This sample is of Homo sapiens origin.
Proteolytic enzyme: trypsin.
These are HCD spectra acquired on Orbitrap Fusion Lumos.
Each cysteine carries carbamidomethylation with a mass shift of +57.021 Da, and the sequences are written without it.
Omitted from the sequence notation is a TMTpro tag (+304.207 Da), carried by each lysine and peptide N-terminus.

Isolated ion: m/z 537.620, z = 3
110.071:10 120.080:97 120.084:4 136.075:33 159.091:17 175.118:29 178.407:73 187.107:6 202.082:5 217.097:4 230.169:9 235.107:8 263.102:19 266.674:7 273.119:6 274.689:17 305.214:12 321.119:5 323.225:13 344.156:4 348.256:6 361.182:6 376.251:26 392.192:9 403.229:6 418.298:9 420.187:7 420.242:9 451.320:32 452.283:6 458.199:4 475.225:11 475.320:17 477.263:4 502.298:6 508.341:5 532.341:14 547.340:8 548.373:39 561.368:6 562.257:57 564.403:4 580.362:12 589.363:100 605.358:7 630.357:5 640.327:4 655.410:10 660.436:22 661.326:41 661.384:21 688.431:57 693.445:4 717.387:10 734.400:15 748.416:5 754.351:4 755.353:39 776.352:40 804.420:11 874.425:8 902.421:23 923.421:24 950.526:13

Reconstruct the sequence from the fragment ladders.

The precursor m/z of 537.620 at charge 3+ translates to a neutral mass of 1609.838 Da.

y series from the C-terminal end, starting value H2O + H+ (19.018):
y1 175.118: +156.100 = R
y? 361.182: +186.064 = a gap that could be W, or A + D, or E + G
y? 475.225: +114.043 = N
y? 562.257: +87.032 = S
y? 661.326: +99.069 = V
y? 776.352: +115.026 = D
y? 923.421: +147.069 = F
Taking the last y ion from MH+ leaves 687.42 = a gap (residues unknown)

Reading the b ions from the N-terminus, with a proton (1.007) as the start:
b1 376.251: +375.244 = A with the terminal +304.21
b2 475.320: +99.069 = V
b3 532.341: +57.021 = G
b4 589.363: +57.022 = G
b5 688.431: +99.068 = V
b7 950.526: +262.095 = a gap that could be D + F, or M + M

Putting the steps together: AVGGVFDVSN[186.064]R. This is not a full sequence.

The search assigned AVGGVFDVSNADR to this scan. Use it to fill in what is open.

- AD: calculated 186.064, observed 186.064
Total: 1609.838 Da calculated, 1609.838 Da from the precursor.

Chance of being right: 0.99
Interpreted peaks: 120.080 -> imm F | 175.118 -> y1 | 187.107 -> internal VS | 202.082 -> internal SN | 235.107 -> internal FD-CO | 263.102 -> internal FD | 273.119 -> y2-NH3 | 305.214 -> tag ion | 344.156 -> y3-NH3 | 348.256 -> a1 | 361.182 -> y3 | 376.251 -> b1 | 458.199 -> y4-NH3 | 475.225 -> y4 | 475.320 -> b2 | 532.341 -> b3 | 561.368 -> a4 | 562.257 -> y5 | 589.363 -> b4 | 660.436 -> a5 | 661.326 -> y6 | 688.431 -> b5 | 776.352 -> y7 | 923.421 -> y8 | 950.526 -> b7